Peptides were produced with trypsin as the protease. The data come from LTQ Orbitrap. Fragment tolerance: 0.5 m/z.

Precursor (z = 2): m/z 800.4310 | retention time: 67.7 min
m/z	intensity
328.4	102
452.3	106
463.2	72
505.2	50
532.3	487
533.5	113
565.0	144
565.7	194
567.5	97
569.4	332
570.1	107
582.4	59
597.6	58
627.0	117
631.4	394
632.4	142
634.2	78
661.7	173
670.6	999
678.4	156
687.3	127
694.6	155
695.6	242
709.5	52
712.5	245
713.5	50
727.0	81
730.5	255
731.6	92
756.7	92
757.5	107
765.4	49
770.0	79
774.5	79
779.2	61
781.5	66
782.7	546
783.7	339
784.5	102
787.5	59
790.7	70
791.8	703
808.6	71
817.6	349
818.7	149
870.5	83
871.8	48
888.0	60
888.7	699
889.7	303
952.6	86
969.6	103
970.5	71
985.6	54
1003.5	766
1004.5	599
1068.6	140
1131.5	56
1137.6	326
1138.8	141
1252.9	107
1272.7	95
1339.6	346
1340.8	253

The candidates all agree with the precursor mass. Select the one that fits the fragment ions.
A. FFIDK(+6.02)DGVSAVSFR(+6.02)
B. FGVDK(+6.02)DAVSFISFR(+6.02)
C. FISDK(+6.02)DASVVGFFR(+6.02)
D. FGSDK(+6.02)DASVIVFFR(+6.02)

Candidate C, FISDK(+6.02)DASVVGFFR(+6.02).

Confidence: 99%
Labelled peaks:
328.4	y(2)
463.2	b(4)
532.3	y(4)
533.5	y(4) isotope
569.4	y(10)++ or a(5)
597.6	b(5)
627.0	y(11)++
631.4	y(5)
632.4	y(5) isotope
670.6	y(12)++
694.6	b(6)-H2O
712.5	b(6) or y(6)-H2O
727.0	y(13)++
730.5	y(6)
731.6	y(6) isotope
765.4	b(7)-H2O
791.8	prec-H2O++
817.6	y(7)
818.7	y(7) isotope
870.5	b(8)
888.7	y(8)
889.7	y(8) isotope
952.6	b(9)-NH3
969.6	b(9)
970.5	b(9) isotope
985.6	y(9)-H2O
1003.5	y(9)
1004.5	y(9) isotope
1068.6	b(10)
1137.6	y(10)
1138.8	y(10) isotope
1252.9	y(11)
1272.7	b(12)
1339.6	y(12)